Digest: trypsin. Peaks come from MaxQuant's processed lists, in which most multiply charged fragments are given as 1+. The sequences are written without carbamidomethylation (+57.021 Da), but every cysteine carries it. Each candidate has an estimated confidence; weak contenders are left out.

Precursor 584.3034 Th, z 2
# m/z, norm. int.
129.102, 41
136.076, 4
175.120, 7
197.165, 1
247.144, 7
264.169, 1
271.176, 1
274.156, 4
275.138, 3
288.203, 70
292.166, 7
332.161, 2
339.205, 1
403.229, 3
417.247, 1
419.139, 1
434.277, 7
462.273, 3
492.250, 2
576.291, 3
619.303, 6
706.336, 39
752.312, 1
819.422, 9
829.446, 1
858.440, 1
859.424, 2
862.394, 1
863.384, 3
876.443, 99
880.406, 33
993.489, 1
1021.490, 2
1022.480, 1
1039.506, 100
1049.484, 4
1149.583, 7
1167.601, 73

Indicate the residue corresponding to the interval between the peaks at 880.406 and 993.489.
Peak-to-peak difference 113.083; matches leucine or isoleucine (L/I), residue mass 113.084.

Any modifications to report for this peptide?
No modifications to list.

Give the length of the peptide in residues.
Length: 10 residues.

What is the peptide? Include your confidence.
KYGISSEDLR
Estimated confidence: 0.99

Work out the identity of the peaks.
175.120	y(1)
288.203	y(2)
403.229	y(3)
619.303	y(5)
706.336	y(6)
819.422	y(7)
876.443	y(8)
1039.506	y(9)
292.166	b(2)
462.273	b(4)
880.406	b(8)
993.489	b(9)
271.176	y(2)-NH3
858.440	y(8)-H2O
859.424	y(8)-NH3
1021.490	y(9)-H2O
1022.480	y(9)-NH3
274.156	b(2)-H2O
275.138	b(2)-NH3
332.161	b(3)-NH3
862.394	b(8)-H2O
863.384	b(8)-NH3
264.169	a(2)
434.277	a(4)
1167.601	p
419.139	internal SSED
136.076	Imm-Y

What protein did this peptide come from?
Splicing factor 3B subunit 6 (LOC113496908, A0A7E5VUT4, Trichoplusia ni), residues 116 to 125.

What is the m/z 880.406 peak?
m/z 880.406 = b(8); the first 8 residues (KYGISSED), charge 1+.

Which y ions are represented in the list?
y1, y2, y3, y5, y6, y7, y8 and y9.

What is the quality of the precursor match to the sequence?
m/z (calc) = 584.3039; error = -0.8 ppm.